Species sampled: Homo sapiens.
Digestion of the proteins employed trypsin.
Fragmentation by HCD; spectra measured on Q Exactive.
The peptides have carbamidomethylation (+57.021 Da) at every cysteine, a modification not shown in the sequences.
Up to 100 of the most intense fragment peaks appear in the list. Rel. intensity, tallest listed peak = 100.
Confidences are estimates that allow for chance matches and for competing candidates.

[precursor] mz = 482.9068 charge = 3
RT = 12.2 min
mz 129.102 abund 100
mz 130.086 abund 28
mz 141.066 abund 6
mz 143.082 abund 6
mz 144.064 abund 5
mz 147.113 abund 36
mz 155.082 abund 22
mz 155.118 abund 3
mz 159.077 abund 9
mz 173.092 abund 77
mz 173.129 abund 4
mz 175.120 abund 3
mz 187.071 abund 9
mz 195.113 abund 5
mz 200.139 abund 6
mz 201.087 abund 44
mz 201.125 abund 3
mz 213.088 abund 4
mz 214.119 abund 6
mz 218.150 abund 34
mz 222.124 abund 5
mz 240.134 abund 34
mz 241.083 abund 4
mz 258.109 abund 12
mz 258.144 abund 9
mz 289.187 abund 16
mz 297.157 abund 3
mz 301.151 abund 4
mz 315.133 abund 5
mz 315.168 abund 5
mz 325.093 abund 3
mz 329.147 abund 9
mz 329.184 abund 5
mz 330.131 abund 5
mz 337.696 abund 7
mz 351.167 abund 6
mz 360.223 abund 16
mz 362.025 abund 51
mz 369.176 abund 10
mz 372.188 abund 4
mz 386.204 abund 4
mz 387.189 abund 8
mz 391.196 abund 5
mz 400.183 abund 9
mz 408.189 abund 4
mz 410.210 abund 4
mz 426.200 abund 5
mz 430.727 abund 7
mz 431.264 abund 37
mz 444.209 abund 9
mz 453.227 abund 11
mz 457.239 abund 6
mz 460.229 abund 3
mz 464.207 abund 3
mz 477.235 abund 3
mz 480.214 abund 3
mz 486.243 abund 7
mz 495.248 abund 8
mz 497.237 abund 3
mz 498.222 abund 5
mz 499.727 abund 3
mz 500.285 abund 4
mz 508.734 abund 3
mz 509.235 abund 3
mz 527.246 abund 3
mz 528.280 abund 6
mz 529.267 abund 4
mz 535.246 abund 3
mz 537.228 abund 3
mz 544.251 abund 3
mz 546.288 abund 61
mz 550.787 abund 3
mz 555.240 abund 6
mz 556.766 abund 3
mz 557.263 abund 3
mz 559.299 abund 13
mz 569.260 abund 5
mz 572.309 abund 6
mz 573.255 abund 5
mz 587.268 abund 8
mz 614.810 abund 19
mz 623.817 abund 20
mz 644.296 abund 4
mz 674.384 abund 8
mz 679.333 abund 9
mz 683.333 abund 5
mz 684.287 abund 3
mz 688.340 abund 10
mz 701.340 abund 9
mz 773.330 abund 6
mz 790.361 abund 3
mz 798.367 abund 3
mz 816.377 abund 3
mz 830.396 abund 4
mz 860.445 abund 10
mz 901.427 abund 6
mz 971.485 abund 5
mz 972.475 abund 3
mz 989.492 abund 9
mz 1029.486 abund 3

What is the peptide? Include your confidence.
AEEKEGEKDAAAAK - almost certain

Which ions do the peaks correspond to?
y1-H2O: 129.102
y1-NH3: 130.086
int(AA): 143.082
y1: 147.113
int(EG-CO): 159.077
a2: 173.092
int(EG): 187.071
y2-H2O: 200.139
b2: 201.087
y2-NH3: 201.125
int(AAA): 214.119
y2: 218.150
int(EK-H2O): 240.134
int(DAA): 258.109
int(EK): 258.144
y3: 289.187
int(KEG-H2O): 297.157
int(KEG): 315.168
int(DAAA): 329.147
y7-NH3++: 329.184
b3: 330.131
y7++: 337.696
y4: 360.223
int(EEK-H2O): 369.176
int(KDAA): 386.204
int(EEK): 387.189
y9++: 430.727
y5: 431.264
int(EKEG): 444.209
precursor-NH3+++: 477.235
y10-H2O++: 486.243
y10++: 495.248
b9-H2O++: 499.727
b9++: 508.734
b9++ iso1: 509.235
y6-H2O: 528.280
y6-NH3: 529.267
b10-H2O++: 535.246
b10++: 544.251
y6: 546.288
y11-NH3++: 550.787
y11++: 559.299
b5-H2O: 569.260
b5: 587.268
y12-H2O++: 614.810
y12++: 623.817
b6: 644.296
y7: 674.384
y13-H2O++: 679.333
y13++: 688.340
b7: 773.330
y9: 860.445
b8: 901.427
y10-H2O: 971.485
y10: 989.492

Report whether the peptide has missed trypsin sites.
No cut occurred after K4 and K8, so the count is 2.

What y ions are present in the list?
y1, y2, y3, y4, y5, y6, y7, y9, y10, y11, y12 and y13.

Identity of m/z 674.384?
The peak at m/z 674.384 is assigned to y7, which represents the last 7 residues (KDAAAAK), charge 1+.